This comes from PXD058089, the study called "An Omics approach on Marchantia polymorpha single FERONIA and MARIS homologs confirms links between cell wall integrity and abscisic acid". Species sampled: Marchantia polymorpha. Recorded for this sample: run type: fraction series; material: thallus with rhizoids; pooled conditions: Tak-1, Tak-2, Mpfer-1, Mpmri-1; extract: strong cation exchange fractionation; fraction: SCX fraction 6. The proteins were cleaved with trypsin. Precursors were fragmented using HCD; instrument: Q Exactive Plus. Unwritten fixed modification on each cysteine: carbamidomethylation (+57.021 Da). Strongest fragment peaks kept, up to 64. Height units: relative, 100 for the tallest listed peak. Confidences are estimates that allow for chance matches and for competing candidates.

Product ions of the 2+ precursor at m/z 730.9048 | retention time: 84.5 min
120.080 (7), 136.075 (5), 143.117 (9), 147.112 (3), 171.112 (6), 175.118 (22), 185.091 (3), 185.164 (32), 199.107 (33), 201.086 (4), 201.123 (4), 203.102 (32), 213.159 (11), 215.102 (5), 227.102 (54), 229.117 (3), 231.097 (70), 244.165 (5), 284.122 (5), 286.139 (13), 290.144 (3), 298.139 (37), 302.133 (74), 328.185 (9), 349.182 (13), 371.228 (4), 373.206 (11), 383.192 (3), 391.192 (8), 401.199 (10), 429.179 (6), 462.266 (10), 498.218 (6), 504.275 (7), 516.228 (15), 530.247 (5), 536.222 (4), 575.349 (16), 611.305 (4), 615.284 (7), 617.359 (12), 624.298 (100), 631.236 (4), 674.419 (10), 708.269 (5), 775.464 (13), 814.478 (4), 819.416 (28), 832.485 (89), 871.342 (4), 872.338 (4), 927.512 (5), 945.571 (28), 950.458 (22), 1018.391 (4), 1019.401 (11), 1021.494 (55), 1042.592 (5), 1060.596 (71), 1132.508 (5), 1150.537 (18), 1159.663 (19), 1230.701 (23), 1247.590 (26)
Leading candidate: TEAVDIGTVLLSSR - 0.99
Formula: C62H109N17O23; Calculated mass: 1459.7882 Da; Error: +4.7 ppm; Neutral mass: 1459.795 Da; Stretches of unproven order: T1-E2
Peak assignments: 175.118 = y1 | 349.182 = y3 | 462.266 = y4 | 575.349 = y5 | 674.419 = y6 | 775.464 = y7 | 832.485 = y8 | 945.571 = y9 | 1060.596 = y10 | 1159.663 = y11 | 1230.701 = y12 | 231.097 = b2 | 302.133 = b3 | 401.199 = b4 | 516.228 = b5 | 814.478 = y8-H2O | 1042.592 = y10-H2O | 284.122 = b3-H2O | 383.192 = b4-H2O | 498.218 = b5-H2O | 611.305 = b6-H2O | 203.102 = a2 | 373.206 = a4 | 143.117 = int AV-CO | 171.112 = int AV | 185.164 = int VL-CO | 201.086 = int EA | 201.123 = int TV | 213.159 = int VL | 215.102 = int VD | 229.117 = int DI | 286.139 = int AVD | 328.185 = int VDI | 371.228 = int IGTV